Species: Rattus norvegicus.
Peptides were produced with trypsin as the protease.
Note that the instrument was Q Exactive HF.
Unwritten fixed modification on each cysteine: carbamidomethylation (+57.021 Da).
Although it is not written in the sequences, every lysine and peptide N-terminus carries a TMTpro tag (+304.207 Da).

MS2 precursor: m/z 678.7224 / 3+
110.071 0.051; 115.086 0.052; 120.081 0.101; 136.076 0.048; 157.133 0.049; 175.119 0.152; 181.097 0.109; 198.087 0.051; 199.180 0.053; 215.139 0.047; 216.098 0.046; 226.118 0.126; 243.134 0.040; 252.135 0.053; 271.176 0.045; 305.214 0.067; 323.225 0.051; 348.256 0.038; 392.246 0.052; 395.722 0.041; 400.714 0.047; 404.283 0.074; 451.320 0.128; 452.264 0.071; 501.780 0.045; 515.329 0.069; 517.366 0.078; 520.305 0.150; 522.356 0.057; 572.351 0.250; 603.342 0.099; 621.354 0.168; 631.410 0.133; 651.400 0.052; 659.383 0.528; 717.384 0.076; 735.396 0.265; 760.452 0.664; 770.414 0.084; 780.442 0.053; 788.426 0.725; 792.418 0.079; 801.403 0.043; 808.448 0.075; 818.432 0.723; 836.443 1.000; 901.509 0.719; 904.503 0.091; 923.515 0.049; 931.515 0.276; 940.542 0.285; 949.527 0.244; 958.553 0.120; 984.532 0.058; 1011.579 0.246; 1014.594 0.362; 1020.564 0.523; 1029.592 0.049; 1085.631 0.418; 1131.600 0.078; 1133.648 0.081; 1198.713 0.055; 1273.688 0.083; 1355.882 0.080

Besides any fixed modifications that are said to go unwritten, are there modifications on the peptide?
The answer is no.

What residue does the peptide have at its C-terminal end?
Arginine (R)

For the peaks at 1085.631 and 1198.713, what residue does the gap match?
Peak-to-peak difference 113.082; matches leucine or isoleucine (L/I), residue mass 113.084.

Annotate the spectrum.
b5 at 836.443; y8 at 788.426; b5-H2O at 818.432; y9 at 901.509; y7 at 659.383; b7 at 1020.564; y11 at 1085.631; y10 at 1014.594; b6-H2O at 931.515; b4 at 735.396; y6 at 572.351; b6 at 949.527; b3 at 621.354; y1 at 175.119; b2 at 520.305; b3-H2O at 603.342; y8-H2O at 770.414; b8 at 1133.648; b4-H2O at 717.384; a5 at 808.448; y5 at 515.329; whole tag at 305.214; y12 at 1198.713; b1 at 392.246; int(TN-H2O) at 198.087; int(TL) at 215.139; int(TN) at 216.098; y2-NH3 at 271.176; int(IE) at 243.134

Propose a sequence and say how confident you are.
SQTNTLAIIESGGGILR
Chance of being right: 99%

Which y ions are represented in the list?
y1, y5, y6, y7, y8, y9, y10, y11 and y12.

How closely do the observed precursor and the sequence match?
The m/z calculates to 678.7220, so the error is +0.6 ppm.

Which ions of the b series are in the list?
b1, b2, b3, b4, b5, b6, b7 and b8.